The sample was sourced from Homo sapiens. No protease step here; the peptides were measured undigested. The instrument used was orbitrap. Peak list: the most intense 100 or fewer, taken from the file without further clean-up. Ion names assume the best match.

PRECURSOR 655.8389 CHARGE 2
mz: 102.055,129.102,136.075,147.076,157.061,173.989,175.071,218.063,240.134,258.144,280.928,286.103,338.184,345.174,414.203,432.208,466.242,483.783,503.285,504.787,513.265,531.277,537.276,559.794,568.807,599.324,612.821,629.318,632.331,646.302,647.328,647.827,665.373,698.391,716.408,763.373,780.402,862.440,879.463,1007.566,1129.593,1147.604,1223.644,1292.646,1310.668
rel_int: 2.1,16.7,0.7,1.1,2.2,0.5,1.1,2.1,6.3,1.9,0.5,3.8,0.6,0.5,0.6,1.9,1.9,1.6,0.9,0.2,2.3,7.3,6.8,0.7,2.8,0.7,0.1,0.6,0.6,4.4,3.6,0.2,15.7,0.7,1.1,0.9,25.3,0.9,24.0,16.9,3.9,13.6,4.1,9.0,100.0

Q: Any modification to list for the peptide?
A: The answer is no.

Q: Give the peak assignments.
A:
  338.184 y2
  466.242 y3
  537.276 y4
  665.373 y5
  780.402 y6
  879.463 y7
  1007.566 y8
  568.807 y9++
  1223.644 y10
  175.071 b2
  432.208 b4
  531.277 b5
  646.302 b6
  1129.593 b10
  763.373 y6-NH3
  862.440 y7-NH3
  559.794 y9-H2O++
  157.061 b2-H2O
  286.103 b3-H2O
  414.203 b4-H2O
  513.265 b5-H2O
  147.076 a2
  503.285 a5
  647.328 parent-NH3++
  1310.668 parent
  240.134 int(EK-H2O)
  258.144 int(EK)
  345.174 int(SEK)
  102.055 immonium E
  136.075 immonium Y
  647.827 parent-NH3++ 13C

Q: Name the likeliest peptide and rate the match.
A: SSEKVDKAQRY (0.99)

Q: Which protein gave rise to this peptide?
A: Phosphatidylinositol-3,5-bisphosphate 3-phosphatase MTMR14 (MTMR14, Q8NCE2), residues 229 to 239.

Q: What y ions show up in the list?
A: y2, y3, y4, y5, y6, y7, y8, y9 and y10.

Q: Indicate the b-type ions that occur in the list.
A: b2, b4, b5, b6 and b10.

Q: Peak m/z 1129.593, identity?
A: The ion b10 gives the peak at m/z 1129.593; it corresponds to the first 10 residues (SSEKVDKAQR), charge 1+.